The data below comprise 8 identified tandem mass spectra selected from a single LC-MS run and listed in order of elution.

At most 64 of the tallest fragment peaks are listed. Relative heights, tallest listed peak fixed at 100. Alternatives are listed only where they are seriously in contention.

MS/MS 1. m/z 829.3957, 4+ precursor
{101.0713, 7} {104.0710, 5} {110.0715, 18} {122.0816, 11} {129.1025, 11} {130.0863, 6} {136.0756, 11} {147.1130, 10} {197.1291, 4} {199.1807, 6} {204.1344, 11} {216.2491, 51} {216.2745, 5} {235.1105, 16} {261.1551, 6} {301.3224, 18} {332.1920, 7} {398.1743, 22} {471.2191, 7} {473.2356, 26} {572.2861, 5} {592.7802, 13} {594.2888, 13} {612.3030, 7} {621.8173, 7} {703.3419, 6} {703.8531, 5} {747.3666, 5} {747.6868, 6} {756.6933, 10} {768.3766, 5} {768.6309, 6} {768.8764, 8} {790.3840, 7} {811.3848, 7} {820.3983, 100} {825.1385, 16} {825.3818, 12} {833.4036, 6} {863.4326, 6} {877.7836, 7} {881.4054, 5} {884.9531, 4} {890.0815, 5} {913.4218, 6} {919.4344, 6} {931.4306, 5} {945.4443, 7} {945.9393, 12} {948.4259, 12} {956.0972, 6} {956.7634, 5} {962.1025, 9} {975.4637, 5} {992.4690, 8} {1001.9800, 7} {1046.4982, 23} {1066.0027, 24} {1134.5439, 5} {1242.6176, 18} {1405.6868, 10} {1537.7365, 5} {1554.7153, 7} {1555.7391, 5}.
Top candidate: EDLQRYHNRDTWFQLQHVDADSEVQGK - 0.90
Explained peaks: 101.0713 = immonium Q; 110.0715 = immonium H; 129.1025 = y1-H2O; 130.0863 = y1-NH3; 136.0756 = immonium Y; 147.1130 = y1; 204.1344 = y2; 332.1920 = y3; 592.7802 = y11++; 756.6933 = b17+++; 768.3766 = y14-H2O++; 768.8764 = y14-NH3++; 825.1385 = precursor-NH3++++; 825.3818 = precursor-NH3++++ 13C; 833.4036 = y8; 881.4054 = b13++; 890.0815 = b21+++; 945.4443 = b14++; 945.9393 = b14++ 13C; 948.4259 = y9; 962.1025 = b23+++; 1001.9800 = b15++; 1066.0027 = b16++; 1134.5439 = b17++

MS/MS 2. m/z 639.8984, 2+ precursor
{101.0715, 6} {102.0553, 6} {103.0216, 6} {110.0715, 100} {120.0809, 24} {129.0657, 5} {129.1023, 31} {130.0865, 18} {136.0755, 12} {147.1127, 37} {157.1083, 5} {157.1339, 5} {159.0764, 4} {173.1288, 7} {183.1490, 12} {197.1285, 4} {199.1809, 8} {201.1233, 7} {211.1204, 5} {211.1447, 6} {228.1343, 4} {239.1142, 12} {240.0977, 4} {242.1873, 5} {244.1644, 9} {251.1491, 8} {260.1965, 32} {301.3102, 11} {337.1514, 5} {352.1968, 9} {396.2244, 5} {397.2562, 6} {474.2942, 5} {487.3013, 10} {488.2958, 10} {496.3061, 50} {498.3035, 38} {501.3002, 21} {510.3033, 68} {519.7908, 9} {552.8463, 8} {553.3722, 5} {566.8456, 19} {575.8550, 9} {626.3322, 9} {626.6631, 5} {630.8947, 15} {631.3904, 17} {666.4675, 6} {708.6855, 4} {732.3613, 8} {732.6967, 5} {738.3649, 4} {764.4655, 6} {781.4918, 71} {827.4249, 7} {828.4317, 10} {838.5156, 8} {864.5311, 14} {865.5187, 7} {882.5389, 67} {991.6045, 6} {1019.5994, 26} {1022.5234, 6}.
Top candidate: RILGLLDTHLK - 0.99
Explained peaks: 110.0715 = immonium H; 129.1023 = y1-H2O; 130.0865 = y1-NH3; 147.1127 = y1; 211.1204 = internal TH-CO; 239.1142 = internal TH; 242.1873 = y2-H2O; 251.1491 = internal HL; 260.1965 = y2; 352.1968 = internal THL; 397.2562 = y3; 498.3035 = y4; 501.3002 = b9-H2O++; 510.3033 = b9++; 552.8463 = y10-H2O++; 566.8456 = b10++; 630.8947 = precursor-H2O++; 631.3904 = precursor-NH3++; 666.4675 = b6; 764.4655 = b7-NH3; 781.4918 = b7; 864.5311 = b8-H2O; 865.5187 = b8-NH3; 882.5389 = b8; 991.6045 = a9; 1019.5994 = b9

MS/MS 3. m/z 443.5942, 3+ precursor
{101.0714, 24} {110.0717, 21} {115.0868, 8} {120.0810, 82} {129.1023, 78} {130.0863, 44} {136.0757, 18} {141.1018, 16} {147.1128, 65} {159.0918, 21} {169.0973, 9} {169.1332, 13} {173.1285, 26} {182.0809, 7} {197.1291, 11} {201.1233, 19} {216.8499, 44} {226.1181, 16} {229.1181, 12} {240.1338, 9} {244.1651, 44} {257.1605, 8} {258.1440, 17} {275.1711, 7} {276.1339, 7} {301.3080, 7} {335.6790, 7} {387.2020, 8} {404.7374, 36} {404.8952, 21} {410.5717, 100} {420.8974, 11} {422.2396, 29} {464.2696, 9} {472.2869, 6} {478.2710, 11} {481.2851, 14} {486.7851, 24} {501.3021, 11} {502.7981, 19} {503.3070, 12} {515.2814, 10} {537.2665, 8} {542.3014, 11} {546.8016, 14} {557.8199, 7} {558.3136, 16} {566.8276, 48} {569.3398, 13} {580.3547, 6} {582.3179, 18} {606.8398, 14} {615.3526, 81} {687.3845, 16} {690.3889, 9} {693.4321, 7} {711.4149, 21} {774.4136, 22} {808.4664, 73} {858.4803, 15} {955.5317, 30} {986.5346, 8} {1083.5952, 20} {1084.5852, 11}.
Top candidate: VPQVRVLDFQK - 0.99
Explained peaks: 101.0714 = immonium Q; 120.0810 = immonium F; 129.1023 = y1-H2O; 130.0863 = y1-NH3; 147.1128 = y1; 169.1332 = a2; 197.1291 = b2; 257.1605 = y2-H2O; 258.1440 = y2-NH3; 275.1711 = y2; 410.5717 = y10+++; 422.2396 = y3; 481.2851 = internal PQVR; 502.7981 = y8++; 537.2665 = y4; 557.8199 = y9-H2O++; 558.3136 = y9-NH3++; 566.8276 = y9++; 580.3547 = b5; 606.8398 = y10-NH3++; 615.3526 = y10++

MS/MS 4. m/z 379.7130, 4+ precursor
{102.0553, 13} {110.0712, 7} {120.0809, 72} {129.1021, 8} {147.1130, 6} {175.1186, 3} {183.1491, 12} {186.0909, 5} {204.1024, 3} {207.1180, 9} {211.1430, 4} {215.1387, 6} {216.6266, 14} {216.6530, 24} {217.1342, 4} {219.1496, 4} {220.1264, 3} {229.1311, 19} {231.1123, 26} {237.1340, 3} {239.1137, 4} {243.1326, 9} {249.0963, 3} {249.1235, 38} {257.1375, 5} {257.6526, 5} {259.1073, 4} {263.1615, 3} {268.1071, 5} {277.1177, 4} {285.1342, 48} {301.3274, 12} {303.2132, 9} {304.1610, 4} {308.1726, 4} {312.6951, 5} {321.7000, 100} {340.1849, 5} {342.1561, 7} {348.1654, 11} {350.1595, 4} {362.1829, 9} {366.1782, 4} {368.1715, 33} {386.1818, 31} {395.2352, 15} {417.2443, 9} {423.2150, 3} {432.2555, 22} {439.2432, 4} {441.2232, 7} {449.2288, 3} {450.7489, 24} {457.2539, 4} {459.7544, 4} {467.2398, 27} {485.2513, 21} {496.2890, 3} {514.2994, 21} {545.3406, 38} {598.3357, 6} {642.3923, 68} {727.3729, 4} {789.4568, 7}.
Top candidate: FHTVIEFPLERK - 0.99
Explained peaks: 102.0553 = immonium E; 110.0712 = immonium H; 120.0809 = immonium F; 129.1021 = y1-H2O; 147.1130 = y1; 183.1491 = internal PL-CO; 211.1430 = internal PL; 239.1137 = internal HT; 243.1326 = b4++; 249.1235 = internal EF-CO; 257.1375 = a2; 259.1073 = internal EF-H2O; 277.1177 = internal EF; 285.1342 = b2; 303.2132 = y2; 312.6951 = y5-H2O++; 321.7000 = y5++; 340.1849 = internal PLE; 368.1715 = b3-H2O; 386.1818 = b3; 395.2352 = y6++; 432.2555 = y3; 450.7489 = y7-H2O++; 457.2539 = a4; 459.7544 = y7++; 467.2398 = b4-H2O; 485.2513 = b4; 496.2890 = internal PLER; 545.3406 = y4; 598.3357 = b5; 642.3923 = y5; 727.3729 = b6; 789.4568 = y6

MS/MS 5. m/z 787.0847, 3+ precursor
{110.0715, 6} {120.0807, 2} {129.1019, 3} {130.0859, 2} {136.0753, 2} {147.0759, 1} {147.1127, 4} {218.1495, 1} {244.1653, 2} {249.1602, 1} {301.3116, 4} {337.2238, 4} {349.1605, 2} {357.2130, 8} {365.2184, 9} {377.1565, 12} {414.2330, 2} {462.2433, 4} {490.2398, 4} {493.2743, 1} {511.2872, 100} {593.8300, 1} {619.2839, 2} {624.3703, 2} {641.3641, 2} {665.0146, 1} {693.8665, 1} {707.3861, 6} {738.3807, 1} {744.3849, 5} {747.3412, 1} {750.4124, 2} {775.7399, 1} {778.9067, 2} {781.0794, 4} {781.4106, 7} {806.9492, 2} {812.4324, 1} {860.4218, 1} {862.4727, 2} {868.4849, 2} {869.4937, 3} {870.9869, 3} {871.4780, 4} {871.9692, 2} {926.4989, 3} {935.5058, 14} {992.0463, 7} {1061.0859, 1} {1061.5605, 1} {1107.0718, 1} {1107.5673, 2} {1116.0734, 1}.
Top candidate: (-17.03)-QQHIEQLLAERDLERAEVAK - 0.90
Explained peaks: 110.0715 = immonium H; 129.1019 = y1-H2O; 130.0859 = y1-NH3; 147.1127 = y1; 218.1495 = y2; 349.1605 = a3; 377.1565 = b3; 462.2433 = a4; 490.2398 = b4; 593.8300 = y10++; 619.2839 = b5; 693.8665 = y12++; 707.3861 = y18+++; 747.3412 = b6; 750.4124 = y13++; 781.0794 = precursor-H2O+++; 781.4106 = precursor-NH3+++; 806.9492 = y14++; 860.4218 = b7; 862.4727 = y15-NH3++; 870.9869 = y15++; 926.4989 = y16-H2O++; 935.5058 = y16++; 992.0463 = y17++; 1107.0718 = b19++; 1107.5673 = b19++ 13C

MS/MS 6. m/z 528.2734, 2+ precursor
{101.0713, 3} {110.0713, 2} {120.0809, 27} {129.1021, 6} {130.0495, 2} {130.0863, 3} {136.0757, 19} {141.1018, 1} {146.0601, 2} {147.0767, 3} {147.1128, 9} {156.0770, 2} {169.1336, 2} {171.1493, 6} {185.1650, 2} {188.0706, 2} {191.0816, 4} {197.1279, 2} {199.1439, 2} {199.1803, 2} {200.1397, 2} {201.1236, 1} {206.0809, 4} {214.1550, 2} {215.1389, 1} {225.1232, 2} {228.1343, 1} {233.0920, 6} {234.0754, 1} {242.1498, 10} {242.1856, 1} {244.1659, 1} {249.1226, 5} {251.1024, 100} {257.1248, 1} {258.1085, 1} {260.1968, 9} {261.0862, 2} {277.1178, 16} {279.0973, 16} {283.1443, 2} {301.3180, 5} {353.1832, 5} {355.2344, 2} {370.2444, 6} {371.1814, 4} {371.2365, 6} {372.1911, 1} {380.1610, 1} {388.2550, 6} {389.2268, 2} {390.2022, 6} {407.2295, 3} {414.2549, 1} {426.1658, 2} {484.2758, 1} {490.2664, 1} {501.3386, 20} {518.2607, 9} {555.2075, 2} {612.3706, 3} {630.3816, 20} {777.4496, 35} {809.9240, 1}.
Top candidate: DYFEIQIK - 0.99
Explained peaks: 101.0713 = immonium Q; 120.0809 = immonium F; 129.1021 = y1-H2O; 130.0863 = y1-NH3; 136.0757 = immonium Y; 147.1128 = y1; 214.1550 = internal IQ-CO; 242.1498 = internal IQ; 242.1856 = y2-H2O; 249.1226 = internal FE-CO; 251.1024 = a2; 260.1968 = y2; 261.0862 = b2-H2O; 277.1178 = internal FE; 279.0973 = b2; 355.2344 = internal IQI; 370.2444 = y3-H2O; 372.1911 = internal FEI-H2O; 388.2550 = y3; 389.2268 = y6++; 390.2022 = internal FEI; 426.1658 = b3; 484.2758 = internal EIQI; 501.3386 = y4; 518.2607 = internal FEIQ; 555.2075 = b4; 612.3706 = y5-H2O; 630.3816 = y5; 777.4496 = y6

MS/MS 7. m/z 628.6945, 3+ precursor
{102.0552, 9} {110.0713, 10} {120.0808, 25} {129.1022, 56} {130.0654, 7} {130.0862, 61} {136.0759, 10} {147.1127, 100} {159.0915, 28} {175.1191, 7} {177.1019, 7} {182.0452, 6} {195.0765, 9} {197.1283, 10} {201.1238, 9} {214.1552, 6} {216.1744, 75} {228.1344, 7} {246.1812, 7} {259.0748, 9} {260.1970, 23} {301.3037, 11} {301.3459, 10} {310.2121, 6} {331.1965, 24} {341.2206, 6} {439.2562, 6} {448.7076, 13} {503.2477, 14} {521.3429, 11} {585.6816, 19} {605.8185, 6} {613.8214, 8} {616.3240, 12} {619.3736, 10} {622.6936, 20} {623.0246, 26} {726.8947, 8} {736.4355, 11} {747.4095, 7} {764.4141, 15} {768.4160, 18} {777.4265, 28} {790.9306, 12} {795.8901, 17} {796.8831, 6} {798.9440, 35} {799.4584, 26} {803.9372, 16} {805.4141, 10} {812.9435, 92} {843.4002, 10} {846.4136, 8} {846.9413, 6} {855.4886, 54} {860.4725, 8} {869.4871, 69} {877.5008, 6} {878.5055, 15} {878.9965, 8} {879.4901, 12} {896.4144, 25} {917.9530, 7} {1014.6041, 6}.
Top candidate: EERLWEVQRILTALK - 0.90
Explained peaks: 102.0552 = a1; 129.1022 = y1-H2O; 130.0862 = y1-NH3; 147.1127 = y1; 159.0915 = immonium W; 228.1344 = internal VQ; 260.1970 = y2; 521.3429 = y9++; 585.6816 = y14+++; 613.8214 = b9++; 622.6936 = precursor-H2O+++; 623.0246 = precursor-NH3+++; 726.8947 = b11++; 768.4160 = b12-H2O++; 777.4265 = b12++; 803.9372 = b13-H2O++; 812.9435 = b13++; 843.4002 = b6; 869.4871 = b14++

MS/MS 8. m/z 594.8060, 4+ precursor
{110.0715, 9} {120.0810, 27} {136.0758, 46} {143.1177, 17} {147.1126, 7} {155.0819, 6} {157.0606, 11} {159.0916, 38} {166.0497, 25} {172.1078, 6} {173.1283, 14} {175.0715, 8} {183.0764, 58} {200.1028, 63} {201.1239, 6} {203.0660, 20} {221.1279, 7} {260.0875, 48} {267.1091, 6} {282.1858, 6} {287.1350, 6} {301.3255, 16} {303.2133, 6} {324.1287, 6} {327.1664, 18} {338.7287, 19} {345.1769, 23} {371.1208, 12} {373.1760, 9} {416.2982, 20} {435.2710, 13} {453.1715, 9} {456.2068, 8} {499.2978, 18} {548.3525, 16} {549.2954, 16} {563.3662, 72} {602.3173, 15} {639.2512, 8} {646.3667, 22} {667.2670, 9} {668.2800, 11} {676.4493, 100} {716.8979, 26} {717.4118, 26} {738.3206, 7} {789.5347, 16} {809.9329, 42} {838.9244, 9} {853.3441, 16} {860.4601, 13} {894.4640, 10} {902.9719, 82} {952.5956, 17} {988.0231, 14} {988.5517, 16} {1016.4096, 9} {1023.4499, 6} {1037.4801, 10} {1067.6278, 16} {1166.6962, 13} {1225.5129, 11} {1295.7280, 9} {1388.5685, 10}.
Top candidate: AQSDGIWGEHEVDYILFLRK - 0.99
Explained peaks: 110.0715 = immonium H; 120.0810 = immonium F; 136.0758 = immonium Y; 147.1126 = y1; 159.0916 = immonium W; 172.1078 = a2; 175.0715 = internal SD-CO; 183.0764 = b2-NH3; 200.1028 = b2; 203.0660 = internal SD; 260.0875 = internal SDG; 267.1091 = internal EH; 282.1858 = y4++; 287.1350 = b3; 303.2133 = y2; 324.1287 = internal GEH; 338.7287 = y5++; 416.2982 = y3; 453.1715 = internal GEHE; 563.3662 = y4; 602.3173 = y14+++; 676.4493 = y5; 716.8979 = y11++; 789.5347 = y6; 809.9329 = y13++; 894.4640 = y14-NH3++; 902.9719 = y14++; 952.5956 = y7; 988.0231 = y16++; 1067.6278 = y8; 1166.6962 = y9; 1295.7280 = y10

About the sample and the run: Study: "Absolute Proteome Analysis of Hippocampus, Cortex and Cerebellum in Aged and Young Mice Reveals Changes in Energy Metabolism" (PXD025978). Sample from Mus musculus. Sample conditions: strain: C57BL/10J; extract: SDS lysate, MED FASP LysC and trypsin digest. The proteins had been digested by trypsin. Recorded with HCD fragmentation (instrument: Q Exactive HF).